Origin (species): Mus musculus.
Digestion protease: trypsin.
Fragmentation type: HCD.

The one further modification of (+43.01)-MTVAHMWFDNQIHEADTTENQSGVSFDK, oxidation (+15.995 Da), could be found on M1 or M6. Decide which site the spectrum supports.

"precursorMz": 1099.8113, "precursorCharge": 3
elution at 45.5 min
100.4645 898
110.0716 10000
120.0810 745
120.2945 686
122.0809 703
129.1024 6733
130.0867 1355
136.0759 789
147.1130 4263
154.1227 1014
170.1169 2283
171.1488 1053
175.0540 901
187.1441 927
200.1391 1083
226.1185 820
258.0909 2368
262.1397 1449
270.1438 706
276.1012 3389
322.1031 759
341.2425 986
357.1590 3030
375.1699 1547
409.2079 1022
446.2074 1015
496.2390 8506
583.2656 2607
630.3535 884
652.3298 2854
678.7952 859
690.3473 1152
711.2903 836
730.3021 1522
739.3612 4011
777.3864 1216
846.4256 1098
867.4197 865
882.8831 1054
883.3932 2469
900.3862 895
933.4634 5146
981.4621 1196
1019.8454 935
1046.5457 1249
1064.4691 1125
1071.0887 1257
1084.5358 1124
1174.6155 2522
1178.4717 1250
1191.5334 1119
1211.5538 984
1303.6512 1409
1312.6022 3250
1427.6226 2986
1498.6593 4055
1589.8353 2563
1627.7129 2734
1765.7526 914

M6 is the modified position, so the peptide reads (+43.01)-MTVAHM(+15.99)WFDNQIHEADTTENQSGVSFDK. Modification at M6 explains b2 at 276.1012, b3 at 375.1699 and b5 at 583.2656; modification at M1 does not.

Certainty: 90%
Annotation: 110.0716 is H immonium, 120.0810 is F immonium, 129.1024 is y1-18, 130.0867 is y1-17, 147.1130 is y1, 175.0540 is b1, 258.0909 is b2-18, 262.1397 is y2, 276.1012 is b2, 357.1590 is b3-18, 375.1699 is b3, 409.2079 is y3, 446.2074 is b4, 496.2390 is y4, 583.2656 is b5, 652.3298 is y6, 730.3021 is b6, 739.3612 is y7, 867.4197 is y8, 882.8831 is y16(2+), 900.3862 is b14(2+), 981.4621 is y9, 1178.4717 is b9, 1191.5334 is y21(2+), 1211.5538 is y11, 1312.6022 is y12, 1427.6226 is y13, 1498.6593 is y14, 1627.7129 is y15